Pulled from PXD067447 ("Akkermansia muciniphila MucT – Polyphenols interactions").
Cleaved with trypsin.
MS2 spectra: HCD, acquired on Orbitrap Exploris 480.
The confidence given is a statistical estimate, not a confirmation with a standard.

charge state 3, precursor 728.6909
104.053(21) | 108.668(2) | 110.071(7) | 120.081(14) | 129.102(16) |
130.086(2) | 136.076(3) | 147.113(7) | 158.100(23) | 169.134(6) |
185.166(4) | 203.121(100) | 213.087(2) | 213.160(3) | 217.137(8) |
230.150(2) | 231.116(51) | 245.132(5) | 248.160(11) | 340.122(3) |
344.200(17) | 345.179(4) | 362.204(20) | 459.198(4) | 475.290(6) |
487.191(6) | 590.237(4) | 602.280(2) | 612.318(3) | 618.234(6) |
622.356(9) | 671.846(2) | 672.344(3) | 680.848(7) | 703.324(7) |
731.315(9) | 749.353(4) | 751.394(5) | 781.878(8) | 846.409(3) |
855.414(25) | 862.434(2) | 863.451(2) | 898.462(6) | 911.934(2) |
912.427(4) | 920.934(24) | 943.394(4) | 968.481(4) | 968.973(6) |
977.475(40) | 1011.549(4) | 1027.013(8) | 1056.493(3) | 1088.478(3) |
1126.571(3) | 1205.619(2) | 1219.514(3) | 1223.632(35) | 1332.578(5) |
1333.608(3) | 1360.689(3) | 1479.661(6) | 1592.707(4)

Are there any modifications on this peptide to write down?
No reportable modification.

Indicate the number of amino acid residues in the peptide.
Number of residues: 18.

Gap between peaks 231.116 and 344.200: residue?
The two peaks differ by 113.084; this matches leucine or isoleucine (L/I), residue mass 113.084.

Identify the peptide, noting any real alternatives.
MVLMFSDHPDIFEFINTK [99%]

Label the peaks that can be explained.
147.11: y1
248.16: y2
362.20: y3
475.29: y4
622.36: y5
751.39: y6
898.46: y7
1011.55: y8
1126.57: y9
1223.63: y10
612.32: y10 2+
1360.69: y11
680.85: y11 2+
781.88: y13 2+
855.41: y14 2+
920.93: y15 2+
977.48: y16 2+
1027.01: y17 2+
231.12: b2
344.20: b3
911.93: b15 2+
129.10: y1-H2O
130.09: y1-NH3
230.15: y2-H2O
345.18: y3-NH3
1205.62: y10-H2O
671.85: y11-H2O 2+
846.41: y14-H2O 2+
912.43: y15-NH3 2+
203.12: a2
185.17: internal VL-CO
213.09: internal PD
213.16: internal VL
217.14: internal LM-CO
245.13: internal LM
487.19: internal FSDH
602.28: internal PDIFE
749.35: internal PDIFEF
104.05: immonium M
110.07: immonium H
120.08: immonium F
672.34: y11-H2O 2+ iso1

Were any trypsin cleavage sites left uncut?
No.

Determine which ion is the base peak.
It is a2 at m/z 203.121: the first 2 residues (MV), charge 1+, minus CO.

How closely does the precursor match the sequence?
The error is +3.5 ppm, given a calculated m/z of 728.6883.

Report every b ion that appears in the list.
b2, b3 and b15.